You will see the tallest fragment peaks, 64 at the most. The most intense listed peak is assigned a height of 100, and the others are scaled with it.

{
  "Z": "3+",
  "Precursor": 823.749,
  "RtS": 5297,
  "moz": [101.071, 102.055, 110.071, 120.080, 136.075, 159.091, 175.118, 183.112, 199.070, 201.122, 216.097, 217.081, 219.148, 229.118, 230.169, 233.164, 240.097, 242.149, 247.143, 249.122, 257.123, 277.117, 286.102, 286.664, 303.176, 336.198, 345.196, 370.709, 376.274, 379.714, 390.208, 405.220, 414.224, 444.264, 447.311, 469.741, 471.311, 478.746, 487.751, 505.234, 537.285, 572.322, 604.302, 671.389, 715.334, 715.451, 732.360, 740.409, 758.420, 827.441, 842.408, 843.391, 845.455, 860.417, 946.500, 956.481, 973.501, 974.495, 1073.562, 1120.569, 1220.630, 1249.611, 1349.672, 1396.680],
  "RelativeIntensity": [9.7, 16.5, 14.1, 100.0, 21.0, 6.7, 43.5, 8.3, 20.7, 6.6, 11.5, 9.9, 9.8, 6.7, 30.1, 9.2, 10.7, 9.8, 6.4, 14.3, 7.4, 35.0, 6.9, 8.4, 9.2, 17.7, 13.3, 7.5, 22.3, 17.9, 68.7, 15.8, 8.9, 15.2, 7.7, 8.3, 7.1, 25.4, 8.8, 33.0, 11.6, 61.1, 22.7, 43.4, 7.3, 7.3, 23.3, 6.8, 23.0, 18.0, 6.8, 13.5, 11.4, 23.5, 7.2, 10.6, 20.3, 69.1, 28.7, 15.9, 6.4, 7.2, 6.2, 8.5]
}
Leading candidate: (+229.16)-DVQVSSEVFEFLQQVDSQR, probability 0.99
Formula: C105[13C]4H170N27[15N]O37
Explained intensity: 81%
Bond coverage: 18 of 18
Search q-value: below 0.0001
From protein: Protein mono-ADP-ribosyltransferase PARP14 (Parp14, Q2EMV9)
Taxon: Mus musculus
Stretches of unproven order: none
Assigned peaks:
immonium F	120.080
b7	974.495
y3	390.208
b3	572.322
y1	175.118
b4	671.389
FE internal	277.117
y4	505.234
whole tag	230.169
b8	1073.562
y8-17^2+	478.746
y7	860.417
y6	732.360
b5	758.420
y5	604.302
SE-18 internal	199.070
y8	973.501
b6-18	827.441
immonium E	102.055
y9	1120.569
b2	444.264
FE-28 internal	249.122
y7-17	843.391
b1	345.196
SQ internal	216.097
b6	845.455
b7-18	956.481
SE internal	217.081
LQ internal	242.149
VF-28 internal	219.148
immonium Q	101.071
y2	303.176
y11	1396.680
QQ internal	257.123
y6-17	715.334
a7	946.500
y10	1249.611
y7-18	842.408
b5-18	740.409
EV internal	229.118
EV-28 internal	201.122
b9	1220.630
VF internal	247.143
b10	1349.672

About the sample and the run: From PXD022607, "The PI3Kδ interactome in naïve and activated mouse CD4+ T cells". The sample derives from Mus musculus. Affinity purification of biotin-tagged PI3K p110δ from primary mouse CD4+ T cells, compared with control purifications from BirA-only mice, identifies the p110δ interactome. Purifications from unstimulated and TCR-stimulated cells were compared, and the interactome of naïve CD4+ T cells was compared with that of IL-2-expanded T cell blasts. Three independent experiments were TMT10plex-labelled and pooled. Sample conditions: material: CD4+ T cell blasts; extract: streptavidin affinity purification; mixed: p110δ-AviTag vs control pull-down, unstimulated vs TCR-stimulated. Cleaved with trypsin. For these measurements the instrument was Q Exactive Plus and fragmentation was done by HCD.